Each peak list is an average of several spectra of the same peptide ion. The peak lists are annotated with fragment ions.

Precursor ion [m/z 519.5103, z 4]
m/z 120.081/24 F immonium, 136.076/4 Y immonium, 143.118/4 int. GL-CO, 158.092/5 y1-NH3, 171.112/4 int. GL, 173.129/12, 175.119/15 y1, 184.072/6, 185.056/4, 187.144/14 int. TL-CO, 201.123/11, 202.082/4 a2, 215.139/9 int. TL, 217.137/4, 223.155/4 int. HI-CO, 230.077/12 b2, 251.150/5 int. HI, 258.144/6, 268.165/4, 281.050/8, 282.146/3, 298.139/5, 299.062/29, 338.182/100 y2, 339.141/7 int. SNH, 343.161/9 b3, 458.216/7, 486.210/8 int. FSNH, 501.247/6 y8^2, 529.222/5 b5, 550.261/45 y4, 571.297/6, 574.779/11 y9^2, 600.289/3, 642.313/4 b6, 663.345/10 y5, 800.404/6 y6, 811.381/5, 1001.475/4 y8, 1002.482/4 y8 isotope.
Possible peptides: {"NDIEGLATLFSNHIPDYR": 0.99}
Formula: C92H139N25O30 | Calculated monoisotopic mass: 2074.0120 Da | Share of listed intensity explained: 74% | Bond coverage: 11 of 17 | Protein match: Probable hydrolase YcaC (ycaC, P21367) | Residues the ladder does not order: N1-D2, E4-G5, A7-L9, S11-N12, P15-D16

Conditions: Organism of origin: Escherichia coli. The spectra were recorded with HCD fragmentation.